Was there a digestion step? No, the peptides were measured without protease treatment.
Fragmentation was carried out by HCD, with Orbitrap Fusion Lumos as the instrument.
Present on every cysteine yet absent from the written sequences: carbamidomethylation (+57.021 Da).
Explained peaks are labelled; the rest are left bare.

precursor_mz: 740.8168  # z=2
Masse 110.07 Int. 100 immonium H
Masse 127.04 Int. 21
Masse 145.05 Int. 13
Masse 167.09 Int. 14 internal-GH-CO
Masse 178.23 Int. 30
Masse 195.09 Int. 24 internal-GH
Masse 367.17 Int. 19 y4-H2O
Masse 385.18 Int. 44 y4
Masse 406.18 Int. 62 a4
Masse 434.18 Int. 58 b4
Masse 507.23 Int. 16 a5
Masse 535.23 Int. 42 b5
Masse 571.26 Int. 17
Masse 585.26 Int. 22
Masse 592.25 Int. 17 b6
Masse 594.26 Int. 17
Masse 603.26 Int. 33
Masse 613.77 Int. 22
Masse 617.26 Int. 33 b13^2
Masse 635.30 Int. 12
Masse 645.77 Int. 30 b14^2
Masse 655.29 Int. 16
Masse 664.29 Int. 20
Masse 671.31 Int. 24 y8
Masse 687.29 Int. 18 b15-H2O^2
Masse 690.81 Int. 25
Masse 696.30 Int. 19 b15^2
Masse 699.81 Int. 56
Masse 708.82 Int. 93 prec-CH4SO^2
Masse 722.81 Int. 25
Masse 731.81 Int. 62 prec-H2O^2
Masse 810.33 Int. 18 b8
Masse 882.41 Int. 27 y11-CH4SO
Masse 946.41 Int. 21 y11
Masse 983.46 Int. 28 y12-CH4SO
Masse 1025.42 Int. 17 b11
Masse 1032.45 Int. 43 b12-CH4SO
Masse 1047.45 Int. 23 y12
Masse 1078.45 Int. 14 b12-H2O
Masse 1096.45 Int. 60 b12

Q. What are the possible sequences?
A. [-17.0265]-QQGHTGM[+15.9949]AGTGAHGTA
Confidence: firm

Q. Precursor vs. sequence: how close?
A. Calc. m/z 740.8153, error +2.0 ppm.

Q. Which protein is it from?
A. Dhn4 (Dhn4, A3RHG5, Hordeum vulgare), residues 141 to 156; the same sequence is also encoded elsewhere (other genes: 1).

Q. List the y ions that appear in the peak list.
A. y4, y8, y11 and y12.